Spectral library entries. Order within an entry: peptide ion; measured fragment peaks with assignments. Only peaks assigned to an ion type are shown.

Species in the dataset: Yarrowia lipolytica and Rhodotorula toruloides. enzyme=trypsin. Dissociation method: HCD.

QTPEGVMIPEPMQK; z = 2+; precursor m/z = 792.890
productMz 129.101 | I 2 | ann y1-18
productMz 130.085 | I 2 | ann y1-17
productMz 147.111 | I 3 | ann y1
productMz 199.106 | I 6 | ann int(TP)
productMz 202.117 | I 9 | ann a2
productMz 212.101 | I 10 | ann b2-18
productMz 213.085 | I 5 | ann b2-17
productMz 227.100 | I 16 | ann int(PE)
productMz 229.098 | I 3 | ann int(PM)
productMz 230.112 | I 14 | ann b2
productMz 257.160 | I 3 | ann y2-18
productMz 258.143 | I 4 | ann y2-17
productMz 275.169 | I 5 | ann y2
productMz 284.122 | I 16 | ann int(PEG)
productMz 357.156 | I 6 | ann int(PMQ)
productMz 383.191 | I 14 | ann int(PEGV)
productMz 439.181 | I 2 | ann b4-17
productMz 486.235 | I 4 | ann y4-17
productMz 496.203 | I 8 | ann b5-17
productMz 503.262 | I 44 | ann y4
productMz 514.231 | I 12 | ann int(PEGVM)
productMz 583.250 | I 3 | ann int(PEPMQ)
productMz 594.284 | I 5 | ann b6-18
productMz 595.270 | I 17 | ann b6-17
productMz 614.290 | I 2 | ann y5-18
productMz 627.315 | I 17 | ann int(PEGVMI)
productMz 632.308 | I 2 | ann y5
productMz 678.336 | I 49 | ann y12^2+
productMz 711.351 | I 4 | ann y6-18
productMz 725.329 | I 5 | ann b7-18
productMz 726.314 | I 6 | ann b7-17
productMz 729.358 | I 100 | ann y6
productMz 743.339 | I 2 | ann b7
productMz 783.884 | I 46 | ann precursor-18^2+
productMz 838.409 | I 9 | ann b8-18
productMz 842.441 | I 20 | ann y7
productMz 856.424 | I 4 | ann b8
productMz 973.482 | I 42 | ann y8
productMz 1064.506 | I 5 | ann b10-18
productMz 1072.549 | I 6 | ann y9
productMz 1129.572 | I 24 | ann y10
productMz 1258.609 | I 7 | ann y11
productMz 1355.666 | I 54 | ann y12
P(correct): 0.99

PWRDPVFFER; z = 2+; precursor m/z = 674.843
productMz 120.080 | I 29 | ann immonium F
productMz 121.085 | I 3 | ann immonium F M+1
productMz 158.092 | I 3 | ann y1-17
productMz 175.118 | I 36 | ann y1
productMz 256.144 | I 8 | ann a2
productMz 284.139 | I 7 | ann b2
productMz 287.135 | I 5 | ann y2-17
productMz 440.239 | I 5 | ann b3
productMz 449.732 | I 4 | ann b7^2+
productMz 533.277 | I 8 | ann y8^2+
productMz 538.242 | I 6 | ann b4-17
productMz 555.266 | I 67 | ann b4
productMz 665.834 | I 18 | ann precursor-18^2+
productMz 666.328 | I 53 | ann precursor-17^2+
productMz 751.388 | I 5 | ann b6
productMz 794.417 | I 100 | ann y6
productMz 891.433 | I 6 | ann y7-18
productMz 898.460 | I 9 | ann b7
productMz 909.441 | I 14 | ann y7
productMz 1045.516 | I 7 | ann b8
productMz 1048.513 | I 11 | ann y8-17
productMz 1174.565 | I 37 | ann b9
productMz 1234.603 | I 10 | ann y9-17
P(correct): 0.99

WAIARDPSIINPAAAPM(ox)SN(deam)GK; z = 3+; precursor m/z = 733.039
productMz 129.101 | I 6 | ann y1-18
productMz 141.101 | I 7 | ann int(PA-28)
productMz 147.112 | I 4 | ann y1
productMz 159.091 | I 17 | ann immonium W
productMz 169.096 | I 11 | ann int(PA)
productMz 204.133 | I 9 | ann y2
productMz 212.102 | I 6 | ann int(NP)
productMz 228.133 | I 8 | ann int(IN)
productMz 230.128 | I 8 | ann a2
productMz 240.133 | I 9 | ann int(PAA)
productMz 245.095 | I 3 | ann int(PM(ox))
productMz 258.122 | I 15 | ann b2
productMz 283.139 | I 5 | ann int(NPA)
productMz 311.171 | I 6 | ann int(PAAA)
productMz 319.159 | I 4 | ann y3
productMz 325.642 | I 5 | ann y6^2+
productMz 371.208 | I 4 | ann b3
productMz 406.192 | I 6 | ann y4
productMz 440.226 | I 5 | ann b8-18^2+
productMz 440.716 | I 3 | ann b8-17^2+
productMz 447.154 | I 12 | ann int(PM(ox)SN(deam))
productMz 448.727 | I 5 | ann y10-64^2+
productMz 449.232 | I 12 | ann b8^2+
productMz 480.726 | I 60 | ann y10^2+
productMz 496.768 | I 9 | ann b9-18^2+
productMz 505.774 | I 15 | ann b9^2+
productMz 537.749 | I 7 | ann y11^2+
productMz 562.315 | I 8 | ann b10^2+
productMz 586.281 | I 17 | ann y6-64
productMz 598.347 | I 3 | ann b5
productMz 610.332 | I 3 | ann b11-18^2+
productMz 610.822 | I 11 | ann b11-17^2+
productMz 619.336 | I 15 | ann b11^2+
productMz 632.268 | I 8 | ann y6-18
productMz 650.280 | I 66 | ann y6
productMz 657.320 | I 6 | ann y7-64
productMz 667.859 | I 6 | ann b12^2+
productMz 694.866 | I 6 | ann b13-17^2+
productMz 713.373 | I 10 | ann b6
productMz 721.318 | I 30 | ann y7
productMz 727.365 | I 6 | ann precursor-17^3+
productMz 728.360 | I 10 | ann y8-64
productMz 792.354 | I 50 | ann y8
productMz 799.392 | I 5 | ann y9-64
productMz 863.391 | I 21 | ann y9
productMz 878.436 | I 5 | ann y17^2+
productMz 879.445 | I 17 | ann b8-18
productMz 896.446 | I 27 | ann y10-64
productMz 897.455 | I 37 | ann b8
productMz 913.958 | I 3 | ann y18^2+
productMz 942.431 | I 5 | ann y10-18
productMz 960.443 | I 92 | ann y10
productMz 970.493 | I 4 | ann y19^2+
productMz 982.543 | I 20 | ann a9
productMz 992.531 | I 4 | ann b9-18
productMz 1010.537 | I 100 | ann b9
productMz 1074.488 | I 21 | ann y11
productMz 1095.627 | I 13 | ann a10
productMz 1106.588 | I 3 | ann b10-17
productMz 1123.623 | I 50 | ann b10
productMz 1209.663 | I 7 | ann a11
productMz 1220.638 | I 7 | ann b11-17
productMz 1237.666 | I 67 | ann b11
P(correct): 0.95

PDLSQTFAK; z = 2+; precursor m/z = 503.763
productMz 120.080 | I 6 | ann immonium F
productMz 129.101 | I 9 | ann y1-18
productMz 130.085 | I 5 | ann y1-17
productMz 147.112 | I 12 | ann y1
productMz 185.091 | I 25 | ann a2
productMz 200.138 | I 13 | ann y2-18
productMz 201.122 | I 3 | ann y2-17
productMz 213.086 | I 65 | ann b2
productMz 216.096 | I 1 | ann int(SQ)
productMz 218.149 | I 12 | ann y2
productMz 298.174 | I 1 | ann a3
productMz 299.137 | I 2 | ann int(SQT-18)
productMz 317.147 | I 1 | ann int(SQT)
productMz 326.170 | I 14 | ann b3
productMz 365.217 | I 10 | ann y3
productMz 385.207 | I 1 | ann a4
productMz 395.191 | I 3 | ann b4-18
productMz 397.719 | I 1 | ann y7^2+
productMz 413.206 | I 4 | ann b4
productMz 430.229 | I 2 | ann int(LSQT)
productMz 464.210 | I 1 | ann int(SQTF)
productMz 466.265 | I 10 | ann y4
productMz 494.758 | I 16 | ann precursor-18^2+
productMz 495.250 | I 2 | ann precursor-17^2+
productMz 523.253 | I 1 | ann b5-18
productMz 541.264 | I 3 | ann b5
productMz 576.317 | I 2 | ann y5-18
productMz 577.298 | I 5 | ann y5-17
productMz 594.323 | I 9 | ann y5
productMz 624.296 | I 4 | ann b6-18
productMz 625.286 | I 1 | ann b6-17
productMz 642.310 | I 4 | ann b6
productMz 663.348 | I 2 | ann y6-18
productMz 681.355 | I 54 | ann y6
productMz 761.385 | I 1 | ann a7
productMz 771.373 | I 3 | ann b7-18
productMz 776.418 | I 4 | ann y7-18
productMz 777.407 | I 7 | ann y7-17
productMz 789.373 | I 2 | ann b7
productMz 794.439 | I 74 | ann y7
productMz 842.406 | I 2 | ann b8-18
productMz 860.425 | I 2 | ann b8
productMz 891.460 | I 5 | ann y8-18
productMz 892.440 | I 2 | ann y8-17
productMz 909.466 | I 100 | ann y8
P(correct): 0.99